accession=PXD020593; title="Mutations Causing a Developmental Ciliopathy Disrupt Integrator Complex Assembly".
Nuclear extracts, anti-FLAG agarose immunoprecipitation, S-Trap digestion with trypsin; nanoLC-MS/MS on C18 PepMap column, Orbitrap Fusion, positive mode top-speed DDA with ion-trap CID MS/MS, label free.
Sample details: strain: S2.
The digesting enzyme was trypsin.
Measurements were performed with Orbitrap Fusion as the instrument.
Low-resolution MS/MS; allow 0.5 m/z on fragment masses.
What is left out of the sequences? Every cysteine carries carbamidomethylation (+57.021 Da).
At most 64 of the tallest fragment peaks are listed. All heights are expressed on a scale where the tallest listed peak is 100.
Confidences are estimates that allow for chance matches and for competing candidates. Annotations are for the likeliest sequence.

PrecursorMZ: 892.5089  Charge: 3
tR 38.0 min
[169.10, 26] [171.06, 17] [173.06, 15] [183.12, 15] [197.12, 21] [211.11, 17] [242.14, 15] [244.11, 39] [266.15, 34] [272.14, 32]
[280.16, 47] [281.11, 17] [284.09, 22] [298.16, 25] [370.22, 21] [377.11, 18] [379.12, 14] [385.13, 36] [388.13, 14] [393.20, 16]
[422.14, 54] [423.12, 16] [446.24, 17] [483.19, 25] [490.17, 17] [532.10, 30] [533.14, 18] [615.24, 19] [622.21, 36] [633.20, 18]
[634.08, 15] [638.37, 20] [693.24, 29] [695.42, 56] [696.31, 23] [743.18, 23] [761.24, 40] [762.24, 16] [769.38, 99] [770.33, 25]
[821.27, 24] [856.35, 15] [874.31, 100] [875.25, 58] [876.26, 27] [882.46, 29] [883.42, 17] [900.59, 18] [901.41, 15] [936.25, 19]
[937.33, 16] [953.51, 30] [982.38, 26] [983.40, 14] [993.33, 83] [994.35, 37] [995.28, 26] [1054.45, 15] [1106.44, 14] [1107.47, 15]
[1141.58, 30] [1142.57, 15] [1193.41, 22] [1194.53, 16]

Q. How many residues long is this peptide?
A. 25 residues long.

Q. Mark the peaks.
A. 446.24 y(4); 280.16 y(5)^2; 769.38 y(7); 385.13 y(7)^2; 882.46 y(8); 953.51 y(9); 1054.45 y(10); 1141.58 y(11); 171.06 b(2); 242.14 b(3); 370.22 b(4); 483.19 b(5); 982.38 b(9); 638.37 b(12)-18^2; 770.33 y(7) iso1; 883.42 y(8) iso1; 983.40 b(9) iso1; 1142.57 y(11) iso1

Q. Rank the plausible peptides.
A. AVAQLGWQQPTLIQSTAIPLLLEGK
Chance of being right: 99%
Close rivals: none found

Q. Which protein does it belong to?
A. Probable ATP-dependent RNA helicase DDX56 (Ddx56, Q9VRI0, Drosophila melanogaster), residues 23 to 47.

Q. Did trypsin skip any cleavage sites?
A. There are none.